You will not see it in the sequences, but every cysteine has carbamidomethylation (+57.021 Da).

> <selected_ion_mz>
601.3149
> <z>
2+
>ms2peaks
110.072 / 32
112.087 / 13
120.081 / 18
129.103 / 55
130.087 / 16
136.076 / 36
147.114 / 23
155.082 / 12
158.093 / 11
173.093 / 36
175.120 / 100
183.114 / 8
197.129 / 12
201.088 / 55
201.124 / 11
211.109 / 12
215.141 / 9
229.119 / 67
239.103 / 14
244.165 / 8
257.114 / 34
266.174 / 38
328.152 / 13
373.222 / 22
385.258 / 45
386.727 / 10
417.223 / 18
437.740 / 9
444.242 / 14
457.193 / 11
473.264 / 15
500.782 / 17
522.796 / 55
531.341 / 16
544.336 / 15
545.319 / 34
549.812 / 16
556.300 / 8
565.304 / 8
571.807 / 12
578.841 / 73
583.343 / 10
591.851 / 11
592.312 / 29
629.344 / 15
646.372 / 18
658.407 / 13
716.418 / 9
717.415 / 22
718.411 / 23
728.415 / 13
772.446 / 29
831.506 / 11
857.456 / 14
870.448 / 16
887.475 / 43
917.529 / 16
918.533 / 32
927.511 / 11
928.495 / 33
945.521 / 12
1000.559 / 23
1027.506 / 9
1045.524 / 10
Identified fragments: 175.120 = y1, 229.119 = a2, 522.796 = y9++, 257.114 = b2, 928.495 = y8-NH3, 592.312 = p-H2O++, 373.222 = y6++, 646.372 = y5, 531.341 = y4, 629.344 = y5-NH3, 473.264 = y8++, 857.456 = y7-NH3, 239.103 = b2-H2O, 112.087 = immonium R-NH3, 728.415 = y6-NH3, 328.152 = b3, 945.521 = y8, 158.093 = y1-NH3, 927.511 = y8-H2O, 457.193 = b4, 1027.506 = b9, 437.740 = y7++
Call: (ac)-DVAEVDTVRR 85%
Theoretical neutral mass: 1200.6099 Da
Precursor error: +4.5 ppm
Explained intensity: 37%
Cleavages seen: 7 of 9
Protein match: Plectin (PLEC, Q15149)
Residues: 3146-3155

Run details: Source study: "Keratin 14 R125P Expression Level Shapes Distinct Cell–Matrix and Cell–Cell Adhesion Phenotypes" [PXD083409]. Sample: Homo sapiens. The sample: material: integrin adhesion complexes from keratinocytes; time: 72 h culture; extract: DTBP-crosslinked integrin adhesion complex isolation, in-gel trypsin digestion. Digest: trypsin. Acquisition instrument: Q Exactive HF.